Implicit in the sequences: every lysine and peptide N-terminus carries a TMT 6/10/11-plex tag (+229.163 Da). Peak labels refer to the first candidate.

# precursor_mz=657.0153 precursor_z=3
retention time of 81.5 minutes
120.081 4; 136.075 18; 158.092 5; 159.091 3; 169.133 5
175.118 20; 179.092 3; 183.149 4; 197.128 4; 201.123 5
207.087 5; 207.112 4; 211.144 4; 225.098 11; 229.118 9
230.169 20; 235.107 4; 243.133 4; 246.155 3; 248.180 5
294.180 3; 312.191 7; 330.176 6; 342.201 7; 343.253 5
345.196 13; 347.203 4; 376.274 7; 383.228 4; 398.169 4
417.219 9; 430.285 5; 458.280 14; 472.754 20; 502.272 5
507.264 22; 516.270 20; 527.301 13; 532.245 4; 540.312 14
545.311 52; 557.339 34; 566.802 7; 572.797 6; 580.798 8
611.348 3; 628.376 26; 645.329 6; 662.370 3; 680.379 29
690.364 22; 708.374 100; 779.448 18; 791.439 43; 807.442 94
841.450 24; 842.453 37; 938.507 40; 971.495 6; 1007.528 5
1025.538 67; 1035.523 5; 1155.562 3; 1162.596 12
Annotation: 175.118 -> y1+ +R; 246.155 -> y2+ +A; 347.203 -> y3+ +T; 557.339 -> y5+ +PL; 628.376 -> y6+ +A; 791.439 -> y7+ +Y; 938.507 -> y8+ +F; 1025.538 -> y9+ +S; 1162.596 -> y10+ +H; 345.196 -> b1+ +D; 458.280 -> b2+ +I; 545.311 -> b3+ +S; 708.374 -> b4+ +Y; 807.442 -> b5+ +V; 472.754 -> b6++ +H; 516.270 -> b7++ +S; 158.092 -> y1-NH3+; 330.176 -> y3-NH3+; 540.312 -> y5-NH3+; 611.348 -> y6-NH3+; 1007.528 -> y9-H2O+; 572.797 -> y10-H2O++; 527.301 -> b3-H2O+; 690.364 -> b4-H2O+; 507.264 -> b7-H2O++; 580.798 -> b8-H2O++; 430.285 -> a2+; 680.379 -> a4+; 779.448 -> a5+; 183.149 -> PL-CO internal; 201.123 -> IS internal; 207.087 -> HS-H2O internal; 207.112 -> SF-CO internal; 211.144 -> PL internal; 225.098 -> HS internal; 235.107 -> SF internal; 294.180 -> PLT-H2O internal; 312.191 -> PLT internal; 383.228 -> APLT internal; 398.169 -> SFY internal; 120.081 -> immonium F; 136.075 -> immonium Y; 230.169 -> tag ion
Peptide call: DISYVHSFYAPLTAR (0.99)
Mods: only the fixed ones
Molecular formula: C89[13C]4H138N21[15N]O25
Protein's organism: Drosophila melanogaster
Measured neutral mass: 1968.024 Da
Residues the ladder does not order: P11-L12

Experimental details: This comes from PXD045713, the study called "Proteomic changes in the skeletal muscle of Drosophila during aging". The sample was prepared from Drosophila melanogaster. The sample: run type: fraction series; strain: w1118; material: thorax (skeletal muscle), male; mixed conditions: age 1 week and 8 weeks; fraction: 5. The peptides come from proteins digested with trypsin. Tandem mass spectra were obtained on Orbitrap Fusion by means of HCD fragmentation.